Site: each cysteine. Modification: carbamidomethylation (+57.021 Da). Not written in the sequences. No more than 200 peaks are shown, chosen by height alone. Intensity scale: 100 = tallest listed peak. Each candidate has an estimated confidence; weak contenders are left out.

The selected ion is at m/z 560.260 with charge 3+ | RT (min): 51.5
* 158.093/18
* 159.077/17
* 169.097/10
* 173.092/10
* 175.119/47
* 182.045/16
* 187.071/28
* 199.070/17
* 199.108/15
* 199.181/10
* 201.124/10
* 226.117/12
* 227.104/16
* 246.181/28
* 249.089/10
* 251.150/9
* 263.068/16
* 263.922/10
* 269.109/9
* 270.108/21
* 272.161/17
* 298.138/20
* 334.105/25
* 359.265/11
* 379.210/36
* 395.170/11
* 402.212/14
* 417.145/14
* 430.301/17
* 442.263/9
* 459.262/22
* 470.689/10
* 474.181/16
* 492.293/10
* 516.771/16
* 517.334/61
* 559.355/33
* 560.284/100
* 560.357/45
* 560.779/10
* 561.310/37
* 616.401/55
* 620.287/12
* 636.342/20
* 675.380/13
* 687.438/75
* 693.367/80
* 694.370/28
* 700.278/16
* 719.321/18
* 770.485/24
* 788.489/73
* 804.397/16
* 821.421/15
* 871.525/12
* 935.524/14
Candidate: AN[Deamidated]SEAPEASQGGSLGFR - 0.95
Mods: deamidation on N2
Molecular formula: C69H107N21O28
Calculated mass: 1677.7594 Da
Bonds covered: 9 of 16
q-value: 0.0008
Protein match: Chaperone SurA (surA, Q1LRA3)
Taxon: Cupriavidus metallidurans
Peak annotations: 158.09 [y1-NH3], 159.08 [a2], 175.12 [y1], 187.07 [b2], 298.14 [int(EAP)], 379.21 [y3], 402.21 [y8-H2O^2], 474.18 [b5], 492.29 [y4], 636.34 [y6], 693.37 [y7], 694.37 [y7 13C], 700.28 [b7], 804.40 [y8-NH3], 821.42 [y8]

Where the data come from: The analysed material came from Cupriavidus metallidurans CH34. Sample details: medium: Tris-buffered mineral salt medium with sodium gluconate. Digestion protease: trypsin. These are HCD spectra acquired on Orbitrap Exploris 480.